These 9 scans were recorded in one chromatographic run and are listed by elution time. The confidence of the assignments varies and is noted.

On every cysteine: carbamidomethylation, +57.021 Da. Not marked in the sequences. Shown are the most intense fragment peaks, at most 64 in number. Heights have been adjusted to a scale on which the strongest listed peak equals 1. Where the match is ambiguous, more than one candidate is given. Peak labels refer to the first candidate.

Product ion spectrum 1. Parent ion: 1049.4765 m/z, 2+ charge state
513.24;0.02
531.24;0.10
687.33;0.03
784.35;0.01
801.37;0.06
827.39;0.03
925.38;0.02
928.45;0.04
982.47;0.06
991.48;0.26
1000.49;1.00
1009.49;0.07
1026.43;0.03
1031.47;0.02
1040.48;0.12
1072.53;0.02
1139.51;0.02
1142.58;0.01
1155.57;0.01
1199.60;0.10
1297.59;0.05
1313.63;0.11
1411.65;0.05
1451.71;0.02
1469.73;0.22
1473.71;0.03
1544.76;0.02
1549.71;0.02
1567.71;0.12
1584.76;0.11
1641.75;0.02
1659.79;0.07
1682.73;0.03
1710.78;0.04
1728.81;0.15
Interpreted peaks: 925.38: y8, 1026.43: y9 +T, 1139.51: y10 +L, 1297.59: y12 +GT, 1411.65: y13 +N, 1567.71: y15 +GV, 784.35: y15^2, 1682.73: y16 +N(deam), 531.24: b5, 687.33: b7 +GV, 801.37: b8 +N, 1072.53: b11 +GTL, 827.39: y8-H3PO4, 928.45: y9-H3PO4, 1142.58: y11-H3PO4, 1199.60: y12-H3PO4, 1313.63: y13-H3PO4, 1469.73: y15-H3PO4, 1549.71: y15-H2O, 1584.76: y16-H3PO4, 513.24: b5-H2O, 1155.57: b12-H2O, 1641.75: b17-H3PO4, 1728.81: b18-H3PO4, 1000.49: precursor-H3PO4^2, 1040.48: precursor-H2O^2
Sequence: KGTEN(deam)GVNGTLTS(ph)NVADSPR [90%]

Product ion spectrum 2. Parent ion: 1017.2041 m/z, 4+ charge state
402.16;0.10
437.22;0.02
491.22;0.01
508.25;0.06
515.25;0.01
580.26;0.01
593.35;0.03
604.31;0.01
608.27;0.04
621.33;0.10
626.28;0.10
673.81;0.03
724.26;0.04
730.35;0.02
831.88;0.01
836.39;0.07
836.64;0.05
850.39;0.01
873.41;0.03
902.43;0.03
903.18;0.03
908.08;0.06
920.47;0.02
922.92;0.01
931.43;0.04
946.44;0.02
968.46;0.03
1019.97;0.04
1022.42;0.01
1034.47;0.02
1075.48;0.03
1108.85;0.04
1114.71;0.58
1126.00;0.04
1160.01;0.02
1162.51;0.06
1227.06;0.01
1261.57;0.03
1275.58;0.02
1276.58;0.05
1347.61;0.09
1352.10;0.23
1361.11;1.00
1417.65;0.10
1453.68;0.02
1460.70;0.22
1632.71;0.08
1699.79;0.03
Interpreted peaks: 873.41: y9, 437.22: y9^2, 1075.48: y11 +SD, 1162.51: y12 +S, 1261.57: y13 +V, 1699.79: y17, 850.39: y17^2, 1019.97: y20^2 +HSD, 1361.11: y27^2, 1417.65: y28^2 +I, 724.26: b7, 1126.00: b23^2, 1352.10: y27-H2O^2, 626.28: b7-H3PO4, 508.25: PGGPQA internal
Sequence: S(ph)SSDPGIPGGPQAIPATNSPDHSDHTLSVSSDSGHSTASAR via the M+1 peak [90%]

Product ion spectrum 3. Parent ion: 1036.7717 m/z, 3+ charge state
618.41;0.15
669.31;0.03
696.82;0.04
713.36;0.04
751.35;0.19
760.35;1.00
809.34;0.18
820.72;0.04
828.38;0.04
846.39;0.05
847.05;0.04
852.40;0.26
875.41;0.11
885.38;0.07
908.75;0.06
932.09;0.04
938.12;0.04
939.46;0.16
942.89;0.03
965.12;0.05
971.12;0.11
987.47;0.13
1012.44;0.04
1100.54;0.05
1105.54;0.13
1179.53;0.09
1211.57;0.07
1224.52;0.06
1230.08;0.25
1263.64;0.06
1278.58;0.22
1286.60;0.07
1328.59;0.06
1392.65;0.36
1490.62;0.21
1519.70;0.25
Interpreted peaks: 713.36: y6, 828.38: y7 +D, 809.34: y14^2, 1224.52: b11, 1490.62: b13 +HE, 1519.70: y14-H3PO4, 760.35: y14-H3PO4^2, 1392.65: b13-H3PO4, 696.82: b13-H3PO4^2
Sequence: TGEPS(ph)PPHDILHEPPDVVS(ph)DDEKDHGK via the M+1 peak [45%]; else T(ph)GEPSPPHDILHEPPDVVS(ph)DDEKDHGK via the M+1 peak [15%]

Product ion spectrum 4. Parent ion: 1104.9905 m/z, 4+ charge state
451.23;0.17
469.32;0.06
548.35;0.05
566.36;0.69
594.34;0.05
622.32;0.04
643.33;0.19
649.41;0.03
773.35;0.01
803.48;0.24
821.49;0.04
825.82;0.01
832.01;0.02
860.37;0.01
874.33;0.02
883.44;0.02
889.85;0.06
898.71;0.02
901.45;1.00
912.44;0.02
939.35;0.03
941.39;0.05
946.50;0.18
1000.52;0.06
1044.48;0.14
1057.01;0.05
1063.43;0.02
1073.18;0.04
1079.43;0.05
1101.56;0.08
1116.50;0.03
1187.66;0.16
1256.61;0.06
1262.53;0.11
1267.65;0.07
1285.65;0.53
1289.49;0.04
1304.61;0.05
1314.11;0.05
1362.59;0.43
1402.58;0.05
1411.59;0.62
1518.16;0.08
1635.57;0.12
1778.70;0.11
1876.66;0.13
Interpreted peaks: 566.36: y5, 901.45: y8 +PGT(ph), 451.23: y8^2, 1000.52: y9 +V, 1101.56: y10 +T, 1285.65: y12 +PS, 643.33: y12^2, 1256.61: b12, 803.48: y8-H3PO4, 883.44: y8-H2O, 1187.66: y12-H3PO4, 1267.65: y12-H2O, 594.34: y12-H3PO4^2
Sequence: VLPSISLS(ph)PGPQPPKS(ph)PGPHS(ph)EEEDEAEPSTVPGT(ph)PPPKK [15%]; else VLPS(ph)ISLS(ph)PGPQPPKS(ph)PGPHSEEEDEAEPSTVPGT(ph)PPPKK [10%]; else VLPSIS(ph)LS(ph)PGPQPPKS(ph)PGPHSEEEDEAEPSTVPGT(ph)PPPKK [10%]

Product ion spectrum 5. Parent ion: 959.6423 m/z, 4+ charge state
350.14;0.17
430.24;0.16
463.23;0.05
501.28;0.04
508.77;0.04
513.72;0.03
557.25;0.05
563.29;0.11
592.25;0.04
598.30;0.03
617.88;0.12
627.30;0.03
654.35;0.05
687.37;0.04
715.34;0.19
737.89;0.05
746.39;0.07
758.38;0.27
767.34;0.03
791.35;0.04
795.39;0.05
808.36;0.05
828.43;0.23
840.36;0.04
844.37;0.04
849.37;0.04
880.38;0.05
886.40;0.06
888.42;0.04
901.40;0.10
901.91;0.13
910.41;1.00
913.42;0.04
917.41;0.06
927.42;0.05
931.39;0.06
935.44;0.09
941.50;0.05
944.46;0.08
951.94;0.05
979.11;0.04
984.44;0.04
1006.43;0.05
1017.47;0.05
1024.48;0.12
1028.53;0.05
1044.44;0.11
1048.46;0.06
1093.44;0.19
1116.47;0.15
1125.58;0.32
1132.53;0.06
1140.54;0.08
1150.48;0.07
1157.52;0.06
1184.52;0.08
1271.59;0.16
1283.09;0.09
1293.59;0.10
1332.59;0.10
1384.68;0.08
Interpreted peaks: 715.34: y6, 828.43: y7 +L, 941.50: y8 +I, 1028.53: y9 +S, 1125.58: y10 +P, 563.29: y10^2, 795.39: y14^2, 984.44: y17^2 +PNS(ph), 1048.46: y18^2 +K, 350.14: b3 +DSF, 463.23: b4 +I, 592.25: b5 +E, 880.38: b8 +NSS, 654.35: y12-H3PO4^2, 746.39: y14-H3PO4^2, 935.44: y17-H3PO4^2
Sequence: DSFIENSSS(ph)NCTSGSSKPNS(ph)PSIS(ph)PSILSNTEHK [60%]

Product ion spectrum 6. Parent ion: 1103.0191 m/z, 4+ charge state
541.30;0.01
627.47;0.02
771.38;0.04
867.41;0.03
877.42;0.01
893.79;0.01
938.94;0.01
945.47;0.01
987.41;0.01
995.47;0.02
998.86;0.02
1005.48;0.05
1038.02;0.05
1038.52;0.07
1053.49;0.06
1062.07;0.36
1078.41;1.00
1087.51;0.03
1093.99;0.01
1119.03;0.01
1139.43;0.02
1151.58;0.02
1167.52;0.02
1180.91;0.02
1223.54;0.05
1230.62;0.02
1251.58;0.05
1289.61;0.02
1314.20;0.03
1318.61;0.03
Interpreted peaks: 771.38: y7, 1038.02: y18^2, 1151.58: y20^2 +NL, 945.47: b9, 1318.61: b12 +EED, 1167.52: b21^2, 541.30: b6-H2O, 1038.52: y18^2+i
Sequence: TGSSLLKEEEEDGQEGS(ph)IHNLPLVTSQRPFYDGPM(ox)PTPR via the M+1 peak [25%]; else TGSS(ph)LLKEEEEDGQEGSIHNLPLVTSQRPFYDGPM(ox)PTPR via the M+1 peak [15%]; else TGS(ph)SLLKEEEEDGQEGSIHNLPLVTSQRPFYDGPM(ox)PTPR via the M+1 peak [10%]; else T(ph)GSSLLKEEEEDGQEGSIHNLPLVTSQRPFYDGPM(ox)PTPR via the M+1 peak [5%]

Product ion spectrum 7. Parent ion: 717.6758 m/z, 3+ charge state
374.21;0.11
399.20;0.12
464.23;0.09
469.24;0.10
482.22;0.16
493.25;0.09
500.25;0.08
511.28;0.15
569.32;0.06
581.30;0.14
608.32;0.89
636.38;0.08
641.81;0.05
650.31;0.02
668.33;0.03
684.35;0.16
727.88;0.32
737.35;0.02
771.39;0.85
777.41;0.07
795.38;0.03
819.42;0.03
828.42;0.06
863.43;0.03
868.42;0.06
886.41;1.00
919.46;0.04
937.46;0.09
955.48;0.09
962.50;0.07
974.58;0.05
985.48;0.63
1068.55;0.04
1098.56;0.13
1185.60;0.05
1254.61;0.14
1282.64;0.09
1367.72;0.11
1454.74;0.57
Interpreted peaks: 374.21: y3 +QAR, 511.28: y4 +H, 608.32: y5 +P, 771.39: y6 +Y, 886.41: y7 +D, 985.48: y8 +V, 493.25: y8^2, 1098.56: y9 +L, 1185.60: y10 +S, 868.42: y7-H2O, 1254.61: y11-H3PO4, 1367.72: y12-H3PO4, 684.35: y12-H3PO4^2, 1454.74: y13-H3PO4, 727.88: y13-H3PO4^2, 777.41: y14-H3PO4^2, 863.43: y16-H3PO4^2, 482.22: b5-H2O, 581.30: b6-H2O, 668.33: b7-H2O, 955.48: b10-H3PO4, 1068.55: b11-H3PO4, 1282.64: b13-H3PO4
Sequence: PTEATVSLS(ph)SLVDYPHQAR [95%]

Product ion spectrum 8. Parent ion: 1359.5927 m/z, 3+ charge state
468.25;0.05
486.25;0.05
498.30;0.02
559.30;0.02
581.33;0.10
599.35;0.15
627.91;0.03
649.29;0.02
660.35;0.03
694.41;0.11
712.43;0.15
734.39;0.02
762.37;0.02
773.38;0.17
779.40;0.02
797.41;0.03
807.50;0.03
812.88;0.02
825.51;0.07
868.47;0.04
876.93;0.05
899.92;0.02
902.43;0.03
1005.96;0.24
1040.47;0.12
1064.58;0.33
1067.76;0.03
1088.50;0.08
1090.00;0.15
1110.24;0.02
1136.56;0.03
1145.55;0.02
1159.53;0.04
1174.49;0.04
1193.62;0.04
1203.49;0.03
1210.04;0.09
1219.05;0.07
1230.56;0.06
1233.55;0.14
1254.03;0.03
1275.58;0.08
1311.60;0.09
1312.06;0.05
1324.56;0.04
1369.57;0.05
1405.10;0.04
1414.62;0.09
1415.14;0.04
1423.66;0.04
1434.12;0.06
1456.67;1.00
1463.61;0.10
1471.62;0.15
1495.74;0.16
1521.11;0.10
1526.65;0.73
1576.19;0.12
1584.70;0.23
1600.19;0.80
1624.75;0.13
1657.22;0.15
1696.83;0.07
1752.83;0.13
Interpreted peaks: 559.30: y5, 660.35: y6 +T, 797.41: y7 +H, 868.47: y8 +A, 1064.58: y10 +PV, 1193.62: y11 +E, 1495.74: y14 +SSQ, 812.88: y15^2 +E, 1752.83: y17 +GA, 876.93: y17^2, 1005.96: y19^2 +EE, 1254.03: y23^2, 599.35: b6, 712.43: b7 +L, 825.51: b8 +L, 779.40: y7-H2O, 1233.55: y24-H3PO4^2, 1324.56: y25-NH3^2, 581.33: b6-H2O, 694.41: b7-H2O, 807.50: b8-H2O
Sequence: LLTAAELLLDY(ph)DTGS(ph)EEAEEGAESSQEPVAHTVSEPK via the M+1 peak [60%]; else LLTAAELLLDYDT(ph)GS(ph)EEAEEGAESSQEPVAHTVSEPK via the M+1 peak [30%]

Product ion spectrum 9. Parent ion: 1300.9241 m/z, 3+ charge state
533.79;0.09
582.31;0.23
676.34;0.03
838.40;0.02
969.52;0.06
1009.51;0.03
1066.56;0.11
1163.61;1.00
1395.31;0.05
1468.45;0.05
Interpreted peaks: 969.52: y8, 1066.56: y9 +P, 533.79: y9^2, 1163.61: y10 +P, 582.31: y10^2, 676.34: PPPQQQ internal
Sequence: SVNEDDNPPS(ph)PIGGDM(ox)MDSLISQLQPPPQQQPFPK via the M+1 peak [25%]; else SVNEDDNPPSPIGGDM(ox)MDSLIS(ph)QLQPPPQQQPFPK via the M+1 peak [15%]; else SVNEDDNPPSPIGGDM(ox)MDS(ph)LISQLQPPPQQQPFPK via the M+1 peak [5%]; else S(ph)VNEDDNPPSPIGGDMM(ox)DSLISQLQPPPQQQPFPK via the M+1 peak [5%]

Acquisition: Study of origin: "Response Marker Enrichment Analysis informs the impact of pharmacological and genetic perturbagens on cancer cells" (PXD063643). Species sampled: Homo sapiens. This study builds and validates an enrichment method, Response Marker Enrichment Analysis, for inferring the effects of drugs on cancer cells from proteomics data. In this phosphoproteomics set, three acute myeloid leukaemia cell lines (P31/FUJ, MV4-11, HL-60) were treated with cytarabine for 2, 6 or 24 hours or left as controls, in triplicate, to build compound activity marker signatures. Experimental condition: strain: P31/FUJ; material: acute myeloid leukaemia cell line cells; health: acute myeloid leukaemia; treatment: cytarabine; dose: 2 µM; time: 2 h; extract: phosphopeptide enrichment (TiO2). Proteolytic enzyme: trypsin. For these measurements the instrument was Q Exactive.